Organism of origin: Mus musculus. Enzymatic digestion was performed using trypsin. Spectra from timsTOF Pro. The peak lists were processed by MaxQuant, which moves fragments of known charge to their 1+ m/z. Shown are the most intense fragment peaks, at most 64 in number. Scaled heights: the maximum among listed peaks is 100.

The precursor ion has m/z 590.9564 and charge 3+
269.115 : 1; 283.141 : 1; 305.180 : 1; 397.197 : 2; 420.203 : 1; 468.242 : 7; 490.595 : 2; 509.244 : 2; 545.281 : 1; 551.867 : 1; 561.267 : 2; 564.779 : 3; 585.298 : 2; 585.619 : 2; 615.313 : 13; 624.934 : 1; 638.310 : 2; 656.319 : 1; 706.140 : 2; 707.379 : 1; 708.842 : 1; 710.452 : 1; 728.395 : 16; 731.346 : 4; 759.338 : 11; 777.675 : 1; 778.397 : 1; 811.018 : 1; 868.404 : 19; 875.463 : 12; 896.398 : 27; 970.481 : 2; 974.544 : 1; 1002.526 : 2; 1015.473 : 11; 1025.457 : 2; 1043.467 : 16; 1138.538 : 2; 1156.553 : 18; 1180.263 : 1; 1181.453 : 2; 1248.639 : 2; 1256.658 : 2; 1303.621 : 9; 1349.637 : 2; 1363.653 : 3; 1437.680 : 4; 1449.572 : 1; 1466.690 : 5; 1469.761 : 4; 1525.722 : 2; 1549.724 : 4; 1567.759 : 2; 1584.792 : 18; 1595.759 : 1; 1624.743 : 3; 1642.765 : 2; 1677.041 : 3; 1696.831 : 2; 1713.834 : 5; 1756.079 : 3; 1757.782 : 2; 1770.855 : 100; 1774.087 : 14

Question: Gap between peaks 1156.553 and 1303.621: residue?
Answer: Observed 147.068, residue mass 147.068, matched to phenylalanine (F).

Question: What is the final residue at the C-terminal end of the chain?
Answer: Lysine (K).

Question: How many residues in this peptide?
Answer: Number of residues: 15.

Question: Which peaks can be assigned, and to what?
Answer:
305.180 y3 +TGK
468.242 y4 +Y
615.313 y5 +F
728.395 y6 +L
875.463 y7 +F
1256.658 y10 +PFH
1469.761 y12 +GR
490.595 y12 3+
1584.792 y13 +D
1713.834 y14 +E
759.338 b7
896.398 b8 +H
1043.467 b9 +F
1156.553 b10 +L
1303.621 b11 +F
1466.690 b12 +Y
1624.743 b14 +TG
1025.457 b9-H2O
1138.538 b10-H2O
1549.724 b13-H2O
731.346 a7
868.404 a8
1015.473 a9
1770.855 p

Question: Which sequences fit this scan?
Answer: GEDGRPFHFLFYTGK
How sure: 99%